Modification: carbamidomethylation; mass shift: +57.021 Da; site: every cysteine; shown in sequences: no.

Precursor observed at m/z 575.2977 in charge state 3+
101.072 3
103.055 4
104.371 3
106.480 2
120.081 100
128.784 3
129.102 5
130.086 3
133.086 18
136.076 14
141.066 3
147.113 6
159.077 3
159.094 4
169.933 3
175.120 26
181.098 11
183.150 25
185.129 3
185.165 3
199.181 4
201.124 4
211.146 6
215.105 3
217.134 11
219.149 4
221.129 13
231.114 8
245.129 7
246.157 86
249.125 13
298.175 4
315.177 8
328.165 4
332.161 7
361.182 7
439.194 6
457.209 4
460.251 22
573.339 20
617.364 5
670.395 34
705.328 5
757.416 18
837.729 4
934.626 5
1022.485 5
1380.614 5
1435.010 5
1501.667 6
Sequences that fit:
#1 EPFTFTPFSPIVDAR - high
Chemical formula: C82H118N18O23 | Theoretical neutral mass: 1722.8617 Da | Precursor mass error: +5.5 ppm | Explained intensity: 75% | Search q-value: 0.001 | Protein match: Alcohol dehydrogenase iron-type/glycerol dehydrogenase GldA domain-containing protein (HMPREF9195_00944, A0AA87NMD1) | Residues: 141-155 | Measured neutral mass: 1722.871 Da | Residues the ladder does not order: E1-F8
Fragment assignments: immonium F (120.081), y2 (246.157), y6 (670.395), y1 (175.120), PI-CO internal (183.150), y4 (460.251), y5 (573.339), y7 (757.416), FT internal (249.125), FT-CO internal (221.129), PF-CO internal (217.134), y3^2 (181.098), FT-H2O internal (231.114), y3 (361.182), PF internal (245.129), PFS internal (332.161), PI internal (211.146), b6-H2O (705.328), b4-H2O (457.209), SPI internal (298.175), VD internal (215.105)

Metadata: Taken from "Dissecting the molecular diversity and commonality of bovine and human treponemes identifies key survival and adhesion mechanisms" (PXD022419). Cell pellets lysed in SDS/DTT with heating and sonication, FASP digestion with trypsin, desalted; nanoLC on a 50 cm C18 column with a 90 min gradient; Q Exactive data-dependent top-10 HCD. Conditions of this sample: material: cell pellet. The enzyme used for digestion was trypsin. Mass spectrometer: Q Exactive.